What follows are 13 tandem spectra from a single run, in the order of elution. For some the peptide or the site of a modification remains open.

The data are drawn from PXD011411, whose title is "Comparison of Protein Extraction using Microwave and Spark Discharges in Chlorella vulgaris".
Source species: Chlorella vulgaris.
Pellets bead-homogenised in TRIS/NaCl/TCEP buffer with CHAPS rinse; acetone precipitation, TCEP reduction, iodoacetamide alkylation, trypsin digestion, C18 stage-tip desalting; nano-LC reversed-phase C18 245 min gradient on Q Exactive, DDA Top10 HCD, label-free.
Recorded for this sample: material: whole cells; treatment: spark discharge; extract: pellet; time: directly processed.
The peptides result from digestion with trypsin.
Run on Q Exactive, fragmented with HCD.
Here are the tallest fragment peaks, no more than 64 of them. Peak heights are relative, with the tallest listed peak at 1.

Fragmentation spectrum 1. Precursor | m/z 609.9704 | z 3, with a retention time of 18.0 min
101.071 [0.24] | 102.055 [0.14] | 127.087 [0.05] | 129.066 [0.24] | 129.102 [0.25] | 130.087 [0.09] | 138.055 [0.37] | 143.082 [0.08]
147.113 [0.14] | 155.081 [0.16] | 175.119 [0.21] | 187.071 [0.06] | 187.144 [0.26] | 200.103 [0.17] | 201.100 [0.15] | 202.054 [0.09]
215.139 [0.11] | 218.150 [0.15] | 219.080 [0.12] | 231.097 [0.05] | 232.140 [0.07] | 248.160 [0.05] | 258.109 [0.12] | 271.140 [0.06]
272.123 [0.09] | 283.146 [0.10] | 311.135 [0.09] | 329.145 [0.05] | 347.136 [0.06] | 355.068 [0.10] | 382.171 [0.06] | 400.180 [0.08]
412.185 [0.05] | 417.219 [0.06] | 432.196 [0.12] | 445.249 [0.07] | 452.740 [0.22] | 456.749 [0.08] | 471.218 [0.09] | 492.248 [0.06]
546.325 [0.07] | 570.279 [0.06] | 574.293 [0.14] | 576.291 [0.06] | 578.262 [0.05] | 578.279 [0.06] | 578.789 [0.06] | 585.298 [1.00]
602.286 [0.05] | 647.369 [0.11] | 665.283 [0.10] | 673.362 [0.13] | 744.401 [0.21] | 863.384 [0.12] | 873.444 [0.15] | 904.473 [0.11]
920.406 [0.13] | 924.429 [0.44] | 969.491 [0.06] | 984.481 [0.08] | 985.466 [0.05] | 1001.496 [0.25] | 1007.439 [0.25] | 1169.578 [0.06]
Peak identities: 101.071: a1; 102.055: imm E; 175.119: y1; 258.109: b2; 673.362: y6; 744.401: y7
Interpretation: QEQEAAAAAAAAAEQVAAR isolated at M+1 (60%) / other (40%)

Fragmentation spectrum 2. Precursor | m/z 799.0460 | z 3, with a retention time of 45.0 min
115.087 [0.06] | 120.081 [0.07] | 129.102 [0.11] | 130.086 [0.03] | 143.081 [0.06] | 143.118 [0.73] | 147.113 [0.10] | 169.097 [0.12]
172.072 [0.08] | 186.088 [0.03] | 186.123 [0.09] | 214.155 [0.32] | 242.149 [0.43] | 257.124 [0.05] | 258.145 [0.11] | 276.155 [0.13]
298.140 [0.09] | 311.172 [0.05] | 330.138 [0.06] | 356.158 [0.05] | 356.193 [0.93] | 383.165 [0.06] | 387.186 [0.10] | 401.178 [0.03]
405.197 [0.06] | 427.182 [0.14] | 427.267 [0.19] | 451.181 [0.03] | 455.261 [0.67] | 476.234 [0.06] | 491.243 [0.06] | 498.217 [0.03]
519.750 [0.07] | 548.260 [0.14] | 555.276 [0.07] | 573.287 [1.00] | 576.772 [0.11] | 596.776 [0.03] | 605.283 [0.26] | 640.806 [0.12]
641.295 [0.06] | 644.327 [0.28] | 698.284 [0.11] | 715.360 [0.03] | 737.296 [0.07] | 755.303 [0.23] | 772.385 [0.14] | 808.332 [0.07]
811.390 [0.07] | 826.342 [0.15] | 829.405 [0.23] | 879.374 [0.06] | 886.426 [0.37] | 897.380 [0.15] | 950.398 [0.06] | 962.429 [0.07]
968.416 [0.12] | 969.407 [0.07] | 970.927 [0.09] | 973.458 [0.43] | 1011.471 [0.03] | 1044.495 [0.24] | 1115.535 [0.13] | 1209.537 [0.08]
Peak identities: 115.087: AA-CO internal; 129.102: y1-H2O; 130.086: y1-NH3; 143.081: AA internal; 143.118: a1; 147.113: y1; 169.097: AP internal; 172.072: GGG internal; 186.088: AN internal; 214.155: a2; 242.149: b2; 257.124: GGAA internal; 258.145: y2-H2O; 276.155: y2; 298.140: PAE internal; 311.172: NVP internal; 356.158: PSGGG internal; 356.193: b3; 387.186: y3-H2O; 405.197: y3; 427.182: PAEE internal; 427.267: a4; 455.261: b4; 476.234: y4; 555.276: y5-H2O; 573.287: y5; 644.327: y6; 715.360: y7; 772.385: y8; 811.390: y9-H2O; 829.405: y9; 886.426: y10; 962.429: y26-NH3 2+; 973.458: y11; 1011.471: y27-H2O 2+; 1044.495: y12; 1115.535: y13
Interpretation: (+57.02)-LANVPSGGGGGGGGGGAAASGGGAAPAEEK (70%) / other (30%)

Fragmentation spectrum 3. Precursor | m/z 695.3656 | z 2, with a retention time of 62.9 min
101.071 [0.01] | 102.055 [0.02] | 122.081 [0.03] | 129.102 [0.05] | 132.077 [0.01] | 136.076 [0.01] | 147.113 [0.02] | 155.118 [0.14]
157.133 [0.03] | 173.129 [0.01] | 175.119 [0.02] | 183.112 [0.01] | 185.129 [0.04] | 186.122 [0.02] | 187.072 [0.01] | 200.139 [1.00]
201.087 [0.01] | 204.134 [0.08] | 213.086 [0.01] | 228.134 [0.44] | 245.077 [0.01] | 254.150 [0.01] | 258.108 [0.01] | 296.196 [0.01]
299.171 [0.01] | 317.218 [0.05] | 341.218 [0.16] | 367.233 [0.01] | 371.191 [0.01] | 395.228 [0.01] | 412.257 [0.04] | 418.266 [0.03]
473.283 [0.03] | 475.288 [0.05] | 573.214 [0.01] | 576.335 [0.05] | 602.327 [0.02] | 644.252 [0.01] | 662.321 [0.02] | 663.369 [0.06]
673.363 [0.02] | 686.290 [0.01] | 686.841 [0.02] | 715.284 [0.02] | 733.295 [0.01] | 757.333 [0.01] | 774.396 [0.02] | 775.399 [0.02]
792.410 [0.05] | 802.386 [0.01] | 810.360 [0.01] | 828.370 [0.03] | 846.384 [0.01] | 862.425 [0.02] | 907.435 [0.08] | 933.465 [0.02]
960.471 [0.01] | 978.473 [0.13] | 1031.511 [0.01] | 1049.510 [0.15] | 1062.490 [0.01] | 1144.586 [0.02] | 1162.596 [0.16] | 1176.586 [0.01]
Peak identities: 102.055: imm E; 129.102: y1-H2O; 147.113: y1; 157.133: LA-CO internal; 185.129: LA internal; 186.122: y2-H2O; 187.072: AD internal; 200.139: a2; 204.134: y2; 228.134: b2; 245.077: DE internal; 258.108: AAD internal; 317.218: y3; 341.218: b3; 371.191: LAAD internal; 412.257: b4; 418.266: y4; 475.288: y5; 576.335: y6; 663.369: y7; 774.396: y8-H2O; 792.410: y8; 907.435: y9; 960.471: y10-H2O; 978.473: y10; 1049.510: y11; 1144.586: y12-H2O; 1162.596: y12
Interpretation: (+57.02)-GILAADESTGTIGK (60%) / other (40%)

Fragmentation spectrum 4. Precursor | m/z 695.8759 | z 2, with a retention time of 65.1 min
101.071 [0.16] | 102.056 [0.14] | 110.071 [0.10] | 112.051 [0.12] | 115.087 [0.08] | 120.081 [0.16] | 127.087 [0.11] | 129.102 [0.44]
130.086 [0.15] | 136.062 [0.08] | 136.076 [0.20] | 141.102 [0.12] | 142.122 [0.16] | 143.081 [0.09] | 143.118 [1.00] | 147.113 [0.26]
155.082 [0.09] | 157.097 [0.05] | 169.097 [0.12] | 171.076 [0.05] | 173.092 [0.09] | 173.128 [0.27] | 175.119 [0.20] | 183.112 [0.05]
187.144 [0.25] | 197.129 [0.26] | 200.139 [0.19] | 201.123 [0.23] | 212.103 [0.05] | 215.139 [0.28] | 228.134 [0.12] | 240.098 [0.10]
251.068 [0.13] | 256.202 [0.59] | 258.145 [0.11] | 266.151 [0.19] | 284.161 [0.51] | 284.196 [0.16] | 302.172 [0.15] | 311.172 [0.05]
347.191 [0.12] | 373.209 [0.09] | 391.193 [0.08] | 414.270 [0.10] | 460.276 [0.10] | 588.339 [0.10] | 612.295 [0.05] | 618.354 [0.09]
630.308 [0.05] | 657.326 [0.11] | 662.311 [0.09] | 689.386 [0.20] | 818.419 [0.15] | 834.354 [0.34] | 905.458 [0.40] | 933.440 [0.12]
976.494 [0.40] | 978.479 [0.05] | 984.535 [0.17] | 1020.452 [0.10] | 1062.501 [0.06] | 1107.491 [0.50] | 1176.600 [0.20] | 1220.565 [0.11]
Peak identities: 102.056: imm E; 129.102: y1-H2O; 130.086: y1-NH3; 147.113: y1; 187.144: a2; 197.129: b2-H2O; 215.139: b2; 258.145: y2-H2O; 284.161: b3-H2O; 302.172: b3; 347.191: y3; 373.209: TSLA internal; 460.276: y4; 588.339: y6; 689.386: y7; 818.419: y8; 905.458: y9; 976.494: y10; 1176.600: y12
Interpretation: LTSLASQ(+0.98)TGALAEK (99%)
Mods: deamidation on Q7
Calculated monoisotopic mass: 1389.7351 Da
Error: +1.5 ppm
Bonds covered: 10 of 13
Taxon: Chlorella vulgaris

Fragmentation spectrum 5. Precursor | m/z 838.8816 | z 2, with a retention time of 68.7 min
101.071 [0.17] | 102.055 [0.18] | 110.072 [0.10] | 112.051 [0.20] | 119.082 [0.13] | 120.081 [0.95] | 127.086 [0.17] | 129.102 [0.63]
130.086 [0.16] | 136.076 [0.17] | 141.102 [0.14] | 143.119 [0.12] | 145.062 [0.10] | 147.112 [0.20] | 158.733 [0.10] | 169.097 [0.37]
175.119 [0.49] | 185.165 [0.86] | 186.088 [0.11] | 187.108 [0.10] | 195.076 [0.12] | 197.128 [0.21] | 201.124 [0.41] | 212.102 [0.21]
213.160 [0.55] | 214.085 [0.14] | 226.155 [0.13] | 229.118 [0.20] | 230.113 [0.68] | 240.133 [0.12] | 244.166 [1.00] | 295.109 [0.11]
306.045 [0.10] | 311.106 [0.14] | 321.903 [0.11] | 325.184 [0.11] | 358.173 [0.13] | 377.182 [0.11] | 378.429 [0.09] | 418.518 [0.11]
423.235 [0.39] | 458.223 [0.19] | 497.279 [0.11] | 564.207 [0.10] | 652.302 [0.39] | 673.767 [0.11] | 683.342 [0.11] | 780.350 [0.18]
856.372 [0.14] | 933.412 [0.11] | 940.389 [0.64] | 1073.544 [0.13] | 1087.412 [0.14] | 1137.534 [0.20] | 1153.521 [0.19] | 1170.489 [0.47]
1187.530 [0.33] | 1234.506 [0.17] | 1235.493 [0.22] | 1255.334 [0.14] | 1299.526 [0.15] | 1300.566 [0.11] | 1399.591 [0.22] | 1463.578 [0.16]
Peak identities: 101.071: imm Q; 120.081: imm F; 175.119: y1; 185.165: a2; 213.160: b2; 377.182: TQF internal; 423.235: y3; 652.302: y6; 780.350: y7; 940.389: y8; 1087.412: y9; 1170.489: y10-CH4SO; 1234.506: y10; 1235.493: b11-H2O; 1399.591: y12-CH4SO; 1463.578: y12
Interpretation: VITQFM(+15.99)C(+57.02)QGGDFTR isolated at M+1 (99%)
Mods: oxidation on M6 and carbamidomethylation on C7
Calculated monoisotopic mass: 1674.7494 Da
Bonds covered: 8 of 13
Taxon: Chlorella vulgaris

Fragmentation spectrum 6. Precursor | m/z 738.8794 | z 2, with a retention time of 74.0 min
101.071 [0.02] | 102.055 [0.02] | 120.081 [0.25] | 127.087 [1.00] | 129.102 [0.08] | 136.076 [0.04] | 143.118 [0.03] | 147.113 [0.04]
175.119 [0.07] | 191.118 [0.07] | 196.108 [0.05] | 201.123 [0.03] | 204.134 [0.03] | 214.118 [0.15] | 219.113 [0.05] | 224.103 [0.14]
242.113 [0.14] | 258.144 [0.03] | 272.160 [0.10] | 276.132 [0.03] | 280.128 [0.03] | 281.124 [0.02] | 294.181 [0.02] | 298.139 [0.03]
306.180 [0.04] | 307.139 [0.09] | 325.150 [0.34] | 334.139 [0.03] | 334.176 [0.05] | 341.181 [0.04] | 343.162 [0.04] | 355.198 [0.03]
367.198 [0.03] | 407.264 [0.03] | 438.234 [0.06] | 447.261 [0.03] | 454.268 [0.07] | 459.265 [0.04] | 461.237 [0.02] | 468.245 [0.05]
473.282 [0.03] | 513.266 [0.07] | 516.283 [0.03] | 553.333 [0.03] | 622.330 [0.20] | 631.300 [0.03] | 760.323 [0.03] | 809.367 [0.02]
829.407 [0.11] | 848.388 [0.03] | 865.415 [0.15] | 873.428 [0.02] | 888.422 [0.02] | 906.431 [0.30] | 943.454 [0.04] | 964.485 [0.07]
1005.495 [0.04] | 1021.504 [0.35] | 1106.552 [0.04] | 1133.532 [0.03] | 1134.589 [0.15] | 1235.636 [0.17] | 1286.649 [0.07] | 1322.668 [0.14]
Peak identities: 101.071: imm Q; 102.055: imm E; 120.081: imm F; 129.102: y1-H2O; 147.113: y1; 258.144: y2-H2O; 272.160: b3; 454.268: b5-H2O; 461.237: y4; 553.333: b6-H2O; 809.367: y8; 888.422: y9-H2O; 906.431: y9; 1005.495: y10; 1106.552: y11
Interpretation: TGIVTVPGSGFGQEK (90%)
Mods: none
Calculated monoisotopic mass: 1475.7620 Da
Error: -12.0 ppm
Bonds covered: 7 of 14
Taxon: Chlorella vulgaris

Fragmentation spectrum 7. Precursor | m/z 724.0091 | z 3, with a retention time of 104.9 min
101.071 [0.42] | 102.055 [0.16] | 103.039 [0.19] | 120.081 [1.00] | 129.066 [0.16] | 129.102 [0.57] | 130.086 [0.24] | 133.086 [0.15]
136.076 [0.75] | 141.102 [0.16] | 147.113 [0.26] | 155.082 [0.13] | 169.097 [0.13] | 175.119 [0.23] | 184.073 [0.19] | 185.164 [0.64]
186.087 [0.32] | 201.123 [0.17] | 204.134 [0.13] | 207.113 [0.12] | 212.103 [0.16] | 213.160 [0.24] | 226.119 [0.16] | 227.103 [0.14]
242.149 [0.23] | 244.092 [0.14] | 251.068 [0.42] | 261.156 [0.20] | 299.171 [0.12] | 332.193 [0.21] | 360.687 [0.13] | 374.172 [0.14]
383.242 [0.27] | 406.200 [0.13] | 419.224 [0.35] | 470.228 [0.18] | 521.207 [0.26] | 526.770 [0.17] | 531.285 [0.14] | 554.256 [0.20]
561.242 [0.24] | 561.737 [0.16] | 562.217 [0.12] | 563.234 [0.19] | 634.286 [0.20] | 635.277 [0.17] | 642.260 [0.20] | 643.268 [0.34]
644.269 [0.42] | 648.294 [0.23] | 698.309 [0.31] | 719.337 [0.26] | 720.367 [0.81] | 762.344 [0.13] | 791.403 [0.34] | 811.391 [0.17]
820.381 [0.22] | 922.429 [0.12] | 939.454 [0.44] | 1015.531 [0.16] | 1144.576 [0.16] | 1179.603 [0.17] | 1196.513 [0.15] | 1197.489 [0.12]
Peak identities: 101.071: imm Q; 102.055: imm E; 120.081: imm F; 129.102: y1-H2O; 130.086: y1-NH3; 147.113: y1; 185.164: a2; 204.134: y2; 213.160: b2; 261.156: y3; 299.171: IQG internal; 374.172: PEF internal; 419.224: y5; 521.207: PEFM(+15.99) internal; 561.242: y12-H2O 2+; 561.737: y12-NH3 2+; 634.286: PEFM(+15.99)I internal; 648.294: y7; 719.337: y8; 762.344: PEFM(+15.99)IQ internal; 820.381: y9; 1196.513: y13
Interpretation: VIPEFM(+15.99)IQGGDFTANN(+0.98)GTGGK (80%) / VIPEFM(+15.99)IQGGDFTAN(+0.98)NGTGGK (5%)
Taxon: Chlorella vulgaris

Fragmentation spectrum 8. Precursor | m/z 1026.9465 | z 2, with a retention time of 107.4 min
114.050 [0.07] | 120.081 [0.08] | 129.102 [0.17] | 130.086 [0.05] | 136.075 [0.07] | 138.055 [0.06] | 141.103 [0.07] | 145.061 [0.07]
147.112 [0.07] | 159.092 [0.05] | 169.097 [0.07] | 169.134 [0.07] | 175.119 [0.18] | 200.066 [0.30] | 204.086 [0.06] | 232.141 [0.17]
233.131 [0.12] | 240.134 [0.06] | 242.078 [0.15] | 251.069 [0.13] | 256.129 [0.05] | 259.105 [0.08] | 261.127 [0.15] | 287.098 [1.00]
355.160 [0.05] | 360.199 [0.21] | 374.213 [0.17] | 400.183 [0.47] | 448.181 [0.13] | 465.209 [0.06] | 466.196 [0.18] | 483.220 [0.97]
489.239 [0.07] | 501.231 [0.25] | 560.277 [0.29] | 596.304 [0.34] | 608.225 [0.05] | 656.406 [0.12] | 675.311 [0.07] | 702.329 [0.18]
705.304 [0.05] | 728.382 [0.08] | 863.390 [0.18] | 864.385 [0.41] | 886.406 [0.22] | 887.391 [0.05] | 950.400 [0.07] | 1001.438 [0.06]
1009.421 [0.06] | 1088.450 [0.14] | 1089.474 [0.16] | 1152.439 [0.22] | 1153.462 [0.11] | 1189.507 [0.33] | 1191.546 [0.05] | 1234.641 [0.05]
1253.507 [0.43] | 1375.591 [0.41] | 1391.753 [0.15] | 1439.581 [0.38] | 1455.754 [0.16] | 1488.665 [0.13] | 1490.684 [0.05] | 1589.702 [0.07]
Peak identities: 145.061: a1; 159.092: imm W; 175.119: y1; 232.141: y2; 259.105: a2; 287.098: b2; 360.199: y3; 400.183: b3; 483.220: b4-H2O; 489.239: y4; 501.231: b4; 560.277: y5; 596.304: b5-H2O; 675.311: y6; 886.406: y8-CH4SO; 950.400: y8; 1189.507: y11-CH4SO; 1253.507: y11; 1375.591: y12-CH4SO; 1439.581: y12; 1488.665: y13-CH4SO
Interpretation: (+57.02)-DNLTLWTSDM(+15.99)QDAEQGR (70%) / other (30%)

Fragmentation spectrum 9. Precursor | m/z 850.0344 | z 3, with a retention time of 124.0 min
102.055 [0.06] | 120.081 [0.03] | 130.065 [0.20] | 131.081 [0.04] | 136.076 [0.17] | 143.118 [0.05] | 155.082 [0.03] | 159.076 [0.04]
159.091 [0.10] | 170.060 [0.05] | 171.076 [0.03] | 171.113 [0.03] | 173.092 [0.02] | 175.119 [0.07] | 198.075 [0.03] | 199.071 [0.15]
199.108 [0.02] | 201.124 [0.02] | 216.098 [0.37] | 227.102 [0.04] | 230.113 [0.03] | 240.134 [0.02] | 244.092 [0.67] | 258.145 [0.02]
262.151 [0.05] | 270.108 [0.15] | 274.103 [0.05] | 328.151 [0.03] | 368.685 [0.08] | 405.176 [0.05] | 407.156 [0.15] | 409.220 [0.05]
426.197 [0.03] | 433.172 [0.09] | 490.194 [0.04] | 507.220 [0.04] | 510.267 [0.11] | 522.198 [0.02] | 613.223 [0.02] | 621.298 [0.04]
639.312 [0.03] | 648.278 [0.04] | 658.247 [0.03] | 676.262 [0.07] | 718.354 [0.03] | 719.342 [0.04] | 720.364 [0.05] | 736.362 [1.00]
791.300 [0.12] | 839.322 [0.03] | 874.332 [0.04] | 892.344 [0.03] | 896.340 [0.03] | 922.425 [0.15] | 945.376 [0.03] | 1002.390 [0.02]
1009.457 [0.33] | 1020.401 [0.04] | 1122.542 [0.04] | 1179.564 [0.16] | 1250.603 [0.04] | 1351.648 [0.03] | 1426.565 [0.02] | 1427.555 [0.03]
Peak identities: 102.055: imm E; 120.081: imm F; 131.081: SA-CO internal; 136.076: imm Y; 143.118: GL-CO internal; 155.082: PG internal; 159.076: SA internal; 159.091: imm W; 171.113: GL internal; 173.092: TA internal; 175.119: y1; 199.108: PE-CO internal; 201.124: LS internal; 216.098: a2; 227.102: PE internal; 230.113: TAG internal; 240.134: GLS-H2O internal; 244.092: b2; 258.145: GLS internal; 262.151: y2; 270.108: PGD internal; 274.103: SAD internal; 328.151: PET internal; 368.685: y6 2+; 407.156: b3; 409.220: y3; 426.197: y7 2+; 433.172: YPGD internal; 490.194: PGDYG internal; 510.267: y4; 522.198: DYGW internal; 621.298: y5-H2O; 639.312: y5; 658.247: b6-H2O; 676.262: b6; 718.354: y6-H2O; 719.342: y6-NH3; 736.362: y6; 839.322: b7; 896.340: b8; 922.425: y8; 1009.457: y9; 1122.542: y10; 1179.564: y11; 1250.603: y12; 1351.648: y13; 1426.565: b13
Interpretation: (+57.02)-GEYPGDYGWDTAGLSADPETFSR (75%) / other (25%)

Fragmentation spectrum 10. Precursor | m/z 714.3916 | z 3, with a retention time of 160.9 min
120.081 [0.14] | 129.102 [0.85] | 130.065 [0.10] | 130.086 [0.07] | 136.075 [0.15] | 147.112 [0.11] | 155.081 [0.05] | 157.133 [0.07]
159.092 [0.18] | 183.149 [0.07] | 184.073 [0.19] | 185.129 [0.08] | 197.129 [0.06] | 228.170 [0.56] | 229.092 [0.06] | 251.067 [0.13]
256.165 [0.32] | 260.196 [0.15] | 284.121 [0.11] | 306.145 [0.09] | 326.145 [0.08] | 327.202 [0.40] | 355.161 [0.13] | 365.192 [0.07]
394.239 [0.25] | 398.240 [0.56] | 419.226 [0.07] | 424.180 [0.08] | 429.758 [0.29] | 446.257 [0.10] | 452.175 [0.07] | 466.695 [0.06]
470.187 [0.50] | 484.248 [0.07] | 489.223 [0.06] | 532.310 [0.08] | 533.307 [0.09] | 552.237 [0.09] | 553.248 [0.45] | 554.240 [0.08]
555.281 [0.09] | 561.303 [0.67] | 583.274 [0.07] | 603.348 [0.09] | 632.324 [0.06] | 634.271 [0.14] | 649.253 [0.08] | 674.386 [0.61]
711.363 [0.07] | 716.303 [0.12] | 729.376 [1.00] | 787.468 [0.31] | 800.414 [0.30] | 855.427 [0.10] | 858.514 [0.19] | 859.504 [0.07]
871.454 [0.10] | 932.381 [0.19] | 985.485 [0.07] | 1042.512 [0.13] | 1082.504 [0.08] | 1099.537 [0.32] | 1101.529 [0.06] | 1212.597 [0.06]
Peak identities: 129.102: a1; 130.086: y1-NH3; 136.075: imm Y; 147.112: y1; 155.081: PG internal; 157.133: LA-CO internal; 185.129: LA internal; 228.170: a2; 229.092: GGN internal; 256.165: b2; 260.196: y2; 306.145: AAY internal; 327.202: b3; 355.161: APGE internal; 365.192: y7 2+; 398.240: b4; 419.226: AAYL internal; 446.257: y4; 470.187: PGEAD internal; 484.248: y10-H2O 2+; 533.307: a5; 561.303: b5; 583.274: PGEADI internal; 632.324: y6; 674.386: b6; 711.363: y7-H2O; 729.376: y7; 787.468: b7; 800.414: y8; 858.514: b8; 871.454: y9; 985.485: y10; 1042.512: y11; 1082.504: y12-NH3; 1099.537: y12
Interpretation: (+57.02)-VVAAYLLAALGGNAAPGEADIK (75%) / other (25%)

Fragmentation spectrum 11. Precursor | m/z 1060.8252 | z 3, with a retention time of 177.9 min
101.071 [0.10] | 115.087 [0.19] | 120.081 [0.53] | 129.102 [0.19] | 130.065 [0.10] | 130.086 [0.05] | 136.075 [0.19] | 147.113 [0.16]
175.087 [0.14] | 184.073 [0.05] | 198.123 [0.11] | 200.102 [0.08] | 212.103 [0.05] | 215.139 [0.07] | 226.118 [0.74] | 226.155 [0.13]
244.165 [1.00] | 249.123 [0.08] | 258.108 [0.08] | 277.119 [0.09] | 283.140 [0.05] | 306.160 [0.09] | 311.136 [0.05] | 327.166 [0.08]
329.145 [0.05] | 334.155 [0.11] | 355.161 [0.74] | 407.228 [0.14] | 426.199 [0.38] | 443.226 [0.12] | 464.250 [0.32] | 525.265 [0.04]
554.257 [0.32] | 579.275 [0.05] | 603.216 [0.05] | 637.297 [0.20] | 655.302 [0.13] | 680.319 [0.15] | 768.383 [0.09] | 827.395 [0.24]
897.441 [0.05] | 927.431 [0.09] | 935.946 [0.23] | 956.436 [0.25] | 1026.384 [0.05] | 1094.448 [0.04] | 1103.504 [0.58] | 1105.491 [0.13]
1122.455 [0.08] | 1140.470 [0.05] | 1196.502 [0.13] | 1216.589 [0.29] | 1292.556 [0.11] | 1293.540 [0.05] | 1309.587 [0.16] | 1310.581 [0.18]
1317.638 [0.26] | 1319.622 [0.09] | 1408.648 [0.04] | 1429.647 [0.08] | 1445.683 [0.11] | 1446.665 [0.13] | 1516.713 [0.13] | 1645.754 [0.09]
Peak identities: 101.071: imm Q; 120.081: imm F; 129.102: y1-H2O; 130.086: y1-NH3; 136.075: imm Y; 147.113: y1; 198.123: PQ-CO internal; 200.102: AQ internal; 215.139: TL internal; 226.118: PQ internal; 226.155: y2-H2O; 244.165: y2; 249.123: FT internal; 258.108: QE internal; 277.119: FE internal; 306.160: a2; 311.136: QEA-H2O internal; 329.145: QEA internal; 334.155: b2; 355.161: PQE internal; 407.228: y3; 426.199: PQEA internal; 464.250: y4; 554.257: PQEAQ internal; 579.275: y5; 603.216: b5-H2O; 655.302: PQEAQT internal; 680.319: y6; 827.395: y7; 927.431: y16-NH3 2+; 935.946: y16 2+; 956.436: y8; 1026.384: b8; 1103.504: y9; 1122.455: b9-NH3; 1196.502: b10; 1216.589: y10; 1292.556: b11-NH3; 1309.587: b11; 1310.581: b11 M+1; 1317.638: y11; 1445.683: y12; 1516.713: y13; 1645.754: y14
Interpretation: FWGDDYNQLGLPQEAQTLFEFTDGYPK isolated at M+1 (98%)
Mods: none
Calculated monoisotopic mass: 3178.4560 Da
Bonds covered: 18 of 26
Taxon: Chlorella vulgaris

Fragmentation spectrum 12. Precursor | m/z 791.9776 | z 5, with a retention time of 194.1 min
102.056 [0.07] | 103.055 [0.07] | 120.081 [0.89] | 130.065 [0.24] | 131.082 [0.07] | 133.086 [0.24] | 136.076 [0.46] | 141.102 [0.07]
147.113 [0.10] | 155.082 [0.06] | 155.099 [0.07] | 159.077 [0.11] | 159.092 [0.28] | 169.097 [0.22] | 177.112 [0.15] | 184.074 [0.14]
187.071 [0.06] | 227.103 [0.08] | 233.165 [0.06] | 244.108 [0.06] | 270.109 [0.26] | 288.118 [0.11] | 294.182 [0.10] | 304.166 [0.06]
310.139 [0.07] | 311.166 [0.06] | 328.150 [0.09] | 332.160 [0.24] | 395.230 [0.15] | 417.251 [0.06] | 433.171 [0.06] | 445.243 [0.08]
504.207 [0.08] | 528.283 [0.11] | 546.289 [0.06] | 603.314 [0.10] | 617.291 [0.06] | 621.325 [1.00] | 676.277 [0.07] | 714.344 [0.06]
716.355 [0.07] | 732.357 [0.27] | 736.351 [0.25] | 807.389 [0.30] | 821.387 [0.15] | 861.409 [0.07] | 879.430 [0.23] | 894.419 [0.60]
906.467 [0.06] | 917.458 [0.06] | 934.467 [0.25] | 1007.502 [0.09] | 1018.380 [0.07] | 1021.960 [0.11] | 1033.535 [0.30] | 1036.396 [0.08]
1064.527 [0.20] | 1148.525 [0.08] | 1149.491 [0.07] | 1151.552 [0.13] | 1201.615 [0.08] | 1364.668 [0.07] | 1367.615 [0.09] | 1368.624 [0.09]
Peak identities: 102.056: imm E; 120.081: imm F; 131.082: TG-CO internal; 136.076: imm Y; 141.102: PA-CO internal; 147.113: y1; 155.082: GP internal; 159.077: TG internal; 159.092: imm W; 169.097: PA internal; 187.071: GE internal; 227.103: PE internal; 233.165: a2; 244.108: GW internal; 270.109: PGD internal; 288.118: TGE internal; 294.182: y2; 310.139: PET-H2O internal; 311.166: y5 2+; 328.150: PET internal; 332.160: PFS internal; 395.230: y3; 433.171: PGDY internal; 445.243: PAYL internal; 504.207: PFSDG internal; 546.289: PAYLT internal; 603.314: y5-H2O; 617.291: PFSDGL internal; 621.325: y5; 676.277: PGDYGW internal; 736.351: y6; 807.389: y7; 821.387: b8; 894.419: y8; 906.467: a9; 934.467: b9; 1007.502: y9; 1021.960: y19 2+; 1033.535: b10; 1064.527: y10; 1151.552: y11; 1201.615: b12
Interpretation: FLGPFSDGLVPAYLTGEFPGDYGWDTSGLSADPETFK isolated at M+2 (90%)
Mods: none
Calculated monoisotopic mass: 3952.8360 Da
Bonds covered: 15 of 36
Taxon: Chlorella vulgaris

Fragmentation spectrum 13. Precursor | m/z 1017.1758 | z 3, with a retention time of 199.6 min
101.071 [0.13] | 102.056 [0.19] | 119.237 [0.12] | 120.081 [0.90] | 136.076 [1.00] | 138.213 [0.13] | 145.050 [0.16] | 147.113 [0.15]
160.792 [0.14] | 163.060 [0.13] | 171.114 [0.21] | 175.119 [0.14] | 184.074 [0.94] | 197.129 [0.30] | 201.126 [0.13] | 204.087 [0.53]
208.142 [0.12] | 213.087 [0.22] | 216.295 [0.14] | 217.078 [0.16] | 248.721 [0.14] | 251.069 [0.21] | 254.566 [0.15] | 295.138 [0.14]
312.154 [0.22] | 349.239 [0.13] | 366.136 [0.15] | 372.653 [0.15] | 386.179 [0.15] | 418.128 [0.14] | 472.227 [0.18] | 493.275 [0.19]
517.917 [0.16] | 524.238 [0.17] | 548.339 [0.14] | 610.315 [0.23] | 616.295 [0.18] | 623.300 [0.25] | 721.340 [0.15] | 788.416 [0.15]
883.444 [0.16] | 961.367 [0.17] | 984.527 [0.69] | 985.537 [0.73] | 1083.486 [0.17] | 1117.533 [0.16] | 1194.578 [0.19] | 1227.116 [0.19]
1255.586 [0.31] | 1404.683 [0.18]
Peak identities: 101.071: imm Q; 102.056: imm E; 120.081: imm F; 136.076: imm Y; 147.113: y1; 213.087: b2; 312.154: DPV internal; 524.238: b5; 623.300: b6; 788.416: y7; 883.444: b8; 984.527: y9; 985.537: y9 M+1; 1255.586: b11; 1404.683: y13
Interpretation: DPDPVVFLENEILYGESFPVDQAVLDK isolated at M+1 (90%)
Mods: none
Calculated monoisotopic mass: 3047.5015 Da
Bonds covered: 9 of 26
Taxon: Chlorella vulgaris